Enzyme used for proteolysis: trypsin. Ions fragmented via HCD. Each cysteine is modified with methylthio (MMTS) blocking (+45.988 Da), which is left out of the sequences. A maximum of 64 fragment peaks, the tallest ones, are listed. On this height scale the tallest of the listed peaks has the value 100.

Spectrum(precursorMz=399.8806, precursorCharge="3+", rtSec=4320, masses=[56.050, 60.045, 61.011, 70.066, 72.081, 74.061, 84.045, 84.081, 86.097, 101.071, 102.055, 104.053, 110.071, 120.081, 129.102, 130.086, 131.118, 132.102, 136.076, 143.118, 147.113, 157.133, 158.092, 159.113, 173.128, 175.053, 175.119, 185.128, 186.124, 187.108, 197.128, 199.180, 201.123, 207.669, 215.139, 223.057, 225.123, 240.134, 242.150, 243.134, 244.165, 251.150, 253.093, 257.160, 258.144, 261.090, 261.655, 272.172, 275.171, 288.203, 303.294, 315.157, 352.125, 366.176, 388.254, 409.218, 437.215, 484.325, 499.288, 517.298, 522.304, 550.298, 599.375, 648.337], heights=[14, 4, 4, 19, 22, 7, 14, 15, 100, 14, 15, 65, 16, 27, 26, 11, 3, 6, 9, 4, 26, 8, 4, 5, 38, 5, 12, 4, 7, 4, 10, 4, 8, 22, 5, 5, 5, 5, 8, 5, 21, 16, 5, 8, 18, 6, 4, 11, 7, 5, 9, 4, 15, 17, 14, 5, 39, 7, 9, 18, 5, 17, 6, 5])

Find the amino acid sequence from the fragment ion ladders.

The precursor is at m/z 399.8806, its charge is 3+, and its neutral mass is 1196.620 Da.

y ladder as read from the C-terminus, with water plus a proton (19.018) as the base:
y1 147.113: +128.095 = K
y2 275.171: +128.058 = Q
y3 388.254: +113.083 = L/I
y4 517.298: +129.044 = E
y5 648.337: +131.039 = M
How far from the last y ion to MH+? 549.29 = an open gap

b series (read from the N-terminus; start 1.007, a proton):
b2 251.150: +250.143 = maybe H + L/I; order not shown
b3 366.176: +115.026 = D
b4 437.215: +71.039 = A
b5 550.298: +113.083 = L/I

Reading, N- to C-terminus: [250.143 Da]DALMELQK (unresolved stretches are given as masses). L stands for leucine or isoleucine, which have the same mass.

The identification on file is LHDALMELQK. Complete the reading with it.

250.143: LH, 250.143 by calculation
Peptide mass: 1196.622 Da (calculated).

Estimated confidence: 99%
Peak identities: 74.061 y1²⁺; 84.045 Imm-E-H2O; 84.081 Imm-K-NH3; 86.097 Imm-L/I; 101.071 Imm-Q; 102.055 Imm-E; 104.053 Imm-M; 110.071 Imm-H; 129.102 y1-H2O; 130.086 y1-NH3; 147.113 y1; 157.133 AL-CO internal; 185.128 AL internal; 215.139 EL-CO internal; 225.123 EL-H2O internal; 242.150 LQ internal; 243.134 EL internal; 251.150 b2; 253.093 HD internal; 257.160 y2-H2O; 258.144 y2-NH3; 261.090 ME internal; 275.171 y2; 366.176 b3; 388.254 y3; 409.218 a4; 437.215 b4; 499.288 y4-H2O; 517.298 y4; 522.304 a5; 550.298 b5; 648.337 y5